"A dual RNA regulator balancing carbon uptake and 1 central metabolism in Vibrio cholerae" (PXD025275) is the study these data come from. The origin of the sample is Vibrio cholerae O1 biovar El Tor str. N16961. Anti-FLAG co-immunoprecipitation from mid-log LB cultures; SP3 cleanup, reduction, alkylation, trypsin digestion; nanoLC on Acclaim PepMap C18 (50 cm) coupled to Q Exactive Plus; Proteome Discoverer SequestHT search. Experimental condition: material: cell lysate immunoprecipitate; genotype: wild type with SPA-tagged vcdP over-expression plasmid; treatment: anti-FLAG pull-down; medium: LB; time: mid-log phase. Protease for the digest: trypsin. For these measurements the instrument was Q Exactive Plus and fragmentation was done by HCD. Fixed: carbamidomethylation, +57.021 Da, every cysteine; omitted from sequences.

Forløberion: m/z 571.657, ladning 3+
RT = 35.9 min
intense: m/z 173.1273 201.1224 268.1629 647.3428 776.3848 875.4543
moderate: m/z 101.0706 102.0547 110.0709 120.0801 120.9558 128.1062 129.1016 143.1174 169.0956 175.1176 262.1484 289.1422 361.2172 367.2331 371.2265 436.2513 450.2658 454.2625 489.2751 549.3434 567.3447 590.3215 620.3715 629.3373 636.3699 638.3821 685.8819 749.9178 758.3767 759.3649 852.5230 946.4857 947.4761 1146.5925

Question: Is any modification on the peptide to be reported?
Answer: No, none to report.

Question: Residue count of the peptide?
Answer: Length: 17 residues.

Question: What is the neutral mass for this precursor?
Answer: Neutral mass = 3 × (m/z − 1.00728) = 1711.949 Da.

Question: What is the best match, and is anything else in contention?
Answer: VTPAVVSIAVEGTQVSR, probability 99%

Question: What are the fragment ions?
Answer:
* 101.07 = imm Q
* 102.05 = imm E
* 169.10 = int PA
* 173.13 = a2
* 175.12 = y1
* 201.12 = b2
* 262.15 = y2
* 268.16 = int PAV
* 361.22 = y3
* 367.23 = int PAVV
* 371.23 = int VSIA
* 450.27 = b5-H2O
* 454.26 = int PAVVS
* 489.28 = y4
* 567.34 = b6
* 590.32 = y5
* 629.34 = y6-H2O
* 636.37 = b7-H2O
* 647.34 = y6
* 758.38 = y7-H2O
* 759.36 = y7-NH3
* 776.38 = y7
* 875.45 = y8
* 946.49 = y9
* 1146.59 = y11

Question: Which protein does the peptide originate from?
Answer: peptidase Do (VC_0566, Q9KUF5), residues 48 to 64.

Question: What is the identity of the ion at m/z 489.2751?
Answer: Peak m/z 489.2751 -> y4: the last 4 residues (QVSR), charge 1+.

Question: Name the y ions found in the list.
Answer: y1, y2, y3, y4, y5, y6, y7, y8, y9 and y11.